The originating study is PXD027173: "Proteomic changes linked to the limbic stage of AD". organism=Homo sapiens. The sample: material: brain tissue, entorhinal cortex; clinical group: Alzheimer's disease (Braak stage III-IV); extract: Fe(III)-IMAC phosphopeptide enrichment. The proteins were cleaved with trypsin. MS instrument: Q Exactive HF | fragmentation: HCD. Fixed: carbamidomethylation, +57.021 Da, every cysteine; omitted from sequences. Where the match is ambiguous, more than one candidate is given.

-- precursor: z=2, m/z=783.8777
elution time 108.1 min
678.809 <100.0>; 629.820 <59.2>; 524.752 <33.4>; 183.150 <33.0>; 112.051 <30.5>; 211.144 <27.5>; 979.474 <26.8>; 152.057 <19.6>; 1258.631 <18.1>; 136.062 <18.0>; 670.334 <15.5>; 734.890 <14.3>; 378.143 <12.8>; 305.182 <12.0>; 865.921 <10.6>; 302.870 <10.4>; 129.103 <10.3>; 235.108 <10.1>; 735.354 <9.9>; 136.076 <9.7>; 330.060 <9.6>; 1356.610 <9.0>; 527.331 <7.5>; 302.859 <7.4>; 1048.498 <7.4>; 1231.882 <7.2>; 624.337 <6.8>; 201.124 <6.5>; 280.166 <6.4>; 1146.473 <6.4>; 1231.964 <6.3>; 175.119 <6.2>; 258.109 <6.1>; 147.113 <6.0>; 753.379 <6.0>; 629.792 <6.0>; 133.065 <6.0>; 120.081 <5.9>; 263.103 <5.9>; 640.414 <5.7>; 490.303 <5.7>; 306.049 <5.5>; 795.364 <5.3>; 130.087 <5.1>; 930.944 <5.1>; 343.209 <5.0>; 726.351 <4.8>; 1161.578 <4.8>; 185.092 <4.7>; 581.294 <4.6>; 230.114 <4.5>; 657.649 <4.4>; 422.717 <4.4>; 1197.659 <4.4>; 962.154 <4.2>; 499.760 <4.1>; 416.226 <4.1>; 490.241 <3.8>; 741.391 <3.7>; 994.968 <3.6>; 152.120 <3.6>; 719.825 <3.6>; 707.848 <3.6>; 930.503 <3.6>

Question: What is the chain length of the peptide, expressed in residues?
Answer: 14 residues.

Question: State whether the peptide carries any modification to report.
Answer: Yes, specifically phosphorylation on S5.

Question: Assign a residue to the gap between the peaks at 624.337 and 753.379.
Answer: A difference of 129.042 is observed; it matches glutamate (E), residue mass 129.043.

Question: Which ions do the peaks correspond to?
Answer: y1-18 at 129.103; y1-17 at 130.087; imm Y at 136.076; y1 at 147.113; a2 at 183.150; y2-17 at 201.124; b2 at 211.144; y3 at 305.182; int. PLS[+79.9663] at 378.143; y9^2+ at 490.241; b5-98 at 490.303; y10-98^2+ at 524.752; y11-98^2+ at 581.294; y6 at 624.337; y12-98^2+ at 629.820; y12^2+ at 678.809; y13-18^2+ at 726.351; prec-98^2+ at 734.890; y13^2+ at 735.354; y7 at 753.379; y9 at 979.474; y10-98 at 1048.498; y10 at 1146.473; y11-98 at 1161.578; y12-98 at 1258.631; y12 at 1356.610

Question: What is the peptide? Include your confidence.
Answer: PLPLS[+79.9663]PEEGYVSAK (very high, 99%)

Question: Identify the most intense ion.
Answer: m/z 678.809 = y12^2+; the last 12 residues (PLSPEEGYVSAK), charge 2+.

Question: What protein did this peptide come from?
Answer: Multiple PDZ domain protein (MPDZ, O75970), residues 786 to 799.

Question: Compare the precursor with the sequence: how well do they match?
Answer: Error +1.9 ppm vs. calculated m/z 783.8762.